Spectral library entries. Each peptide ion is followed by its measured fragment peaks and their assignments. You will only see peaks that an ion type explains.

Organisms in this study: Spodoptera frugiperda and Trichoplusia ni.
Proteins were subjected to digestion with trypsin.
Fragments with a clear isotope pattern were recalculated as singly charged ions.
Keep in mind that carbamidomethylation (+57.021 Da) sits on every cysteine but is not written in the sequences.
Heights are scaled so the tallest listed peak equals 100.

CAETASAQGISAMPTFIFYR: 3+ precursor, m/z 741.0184
[
- moz: 143.118 I: 2 annotation: internal-GI-CO
- moz: 171.113 I: 2 annotation: internal-GI
- moz: 175.119 I: 2 annotation: y1+
- moz: 181.097 I: 1 annotation: internal-PT-H2O
- moz: 199.108 I: 2 annotation: internal-PT
- moz: 200.104 I: 1 annotation: internal-AQ
- moz: 204.080 I: 3 annotation: a2+
- moz: 232.075 I: 4 annotation: b2+
- moz: 328.168 I: 2 annotation: internal-PTF-H2O
- moz: 338.183 I: 1 annotation: y2+
- moz: 346.178 I: 2 annotation: internal-PTF
- moz: 361.118 I: 4 annotation: b3+
- moz: 462.164 I: 2 annotation: b4+
- moz: 485.252 I: 4 annotation: y3+
- moz: 515.189 I: 2 annotation: b5-H2O+
- moz: 533.203 I: 4 annotation: b5+
- moz: 598.336 I: 3 annotation: y4+
- moz: 602.225 I: 4 annotation: b6-H2O+
- moz: 620.234 I: 4 annotation: b6+
- moz: 673.263 I: 8 annotation: b7-H2O+
- moz: 691.271 I: 3 annotation: b7+
- moz: 745.403 I: 7 annotation: y5+
- moz: 801.316 I: 2 annotation: b8-H2O+
- moz: 819.335 I: 4 annotation: b8+
- moz: 846.452 I: 7 annotation: y6+
- moz: 858.337 I: 8 annotation: b9-H2O+
- moz: 876.352 I: 26 annotation: b9+
- moz: 925.492 I: 1 annotation: y7-H2O+
- moz: 943.505 I: 100 annotation: y7+
- moz: 989.441 I: 2 annotation: b10+
- moz: 1058.460 I: 6 annotation: b11-H2O+
- moz: 1074.547 I: 18 annotation: y8+
- moz: 1145.583 I: 14 annotation: y9+
- moz: 1214.606 I: 1 annotation: y10-H2O+
- moz: 1232.614 I: 33 annotation: y10+
- moz: 1345.689 I: 1 annotation: y11+
- moz: 1402.718 I: 4 annotation: y12+
]
Assignment confidence: high

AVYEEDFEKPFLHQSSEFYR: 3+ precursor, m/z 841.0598
[
- moz: 120.081 I: 19 annotation: immonium F
- moz: 136.076 I: 54 annotation: immonium Y
- moz: 143.118 I: 28 annotation: a2+
- moz: 171.112 I: 7 annotation: b2+
- moz: 265.118 I: 8 annotation: internal-YE-CO
- moz: 293.115 I: 12 annotation: internal-YE
- moz: 485.246 I: 7 annotation: y3+
- moz: 705.846 I: 8 annotation: y11++
- moz: 769.892 I: 21 annotation: y12++
- moz: 788.351 I: 18 annotation: y6+
- moz: 907.963 I: 8 annotation: y14++
- moz: 916.414 I: 8 annotation: y7+
- moz: 965.448 I: 8 annotation: y15++
- moz: 1053.473 I: 20 annotation: y8+
- moz: 1094.498 I: 9 annotation: y17++
- moz: 1410.675 I: 100 annotation: y11+
- moz: 2351.064 I: 31 annotation: y18+
]
Assignment confidence: high